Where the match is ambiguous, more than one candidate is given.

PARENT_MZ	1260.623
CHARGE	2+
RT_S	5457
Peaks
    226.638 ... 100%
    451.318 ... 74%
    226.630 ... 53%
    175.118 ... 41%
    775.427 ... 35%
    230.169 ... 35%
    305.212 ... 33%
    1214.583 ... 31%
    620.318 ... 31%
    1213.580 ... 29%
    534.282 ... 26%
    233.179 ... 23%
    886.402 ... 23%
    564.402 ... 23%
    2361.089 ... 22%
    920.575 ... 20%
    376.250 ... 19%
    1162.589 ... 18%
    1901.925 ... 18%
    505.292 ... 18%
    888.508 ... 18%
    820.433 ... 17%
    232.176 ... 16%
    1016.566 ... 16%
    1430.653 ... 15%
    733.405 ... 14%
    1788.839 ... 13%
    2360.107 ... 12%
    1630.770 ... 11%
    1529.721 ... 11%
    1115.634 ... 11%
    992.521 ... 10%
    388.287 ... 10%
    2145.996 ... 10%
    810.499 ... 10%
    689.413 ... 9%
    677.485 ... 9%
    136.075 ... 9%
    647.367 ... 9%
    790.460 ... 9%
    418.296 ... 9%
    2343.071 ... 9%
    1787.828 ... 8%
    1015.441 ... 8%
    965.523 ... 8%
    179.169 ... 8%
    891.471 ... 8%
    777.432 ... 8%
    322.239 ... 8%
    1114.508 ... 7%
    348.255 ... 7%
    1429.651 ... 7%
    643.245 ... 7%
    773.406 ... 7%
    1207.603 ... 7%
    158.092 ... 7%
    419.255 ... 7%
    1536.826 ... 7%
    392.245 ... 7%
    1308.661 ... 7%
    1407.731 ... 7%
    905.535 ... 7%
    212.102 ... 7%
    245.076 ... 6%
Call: [TMTpro]-AEDLSATVTDVVEGQEYSFR, probability 0.99
Modified residues: a TMTpro tag on the N-terminus; Explained intensity: 31%; Backbone bonds with an ion: 13 of 19; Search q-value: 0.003; Protein match: Titin (Ttn, A2ASS6); Protein's organism: Mus musculus; Measured neutral mass: 2519.231 Da; Order taken from the database: T9-D10, G14-F19
Peaks accounted for: imm Y 136.075; y1-NH3 158.092; y1 175.118; cleaved tag 305.212; a1 348.255; b1 376.250; b2 505.292; b3 620.318; b4 733.405; b5 820.433; y7 886.402; b6 891.471; b7 992.521; y8 1015.441; y9 1114.508; y10 1213.580; y10 iso1 1214.583; y12 1429.651; y16 1787.828; y16 iso1 1788.839

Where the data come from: Source species: Mus musculus. Sample details: material: tibialis anterior muscle; fraction: 42. The digest was prepared with trypsin. For these measurements the instrument was Orbitrap Exploris 480 and fragmentation was done by HCD.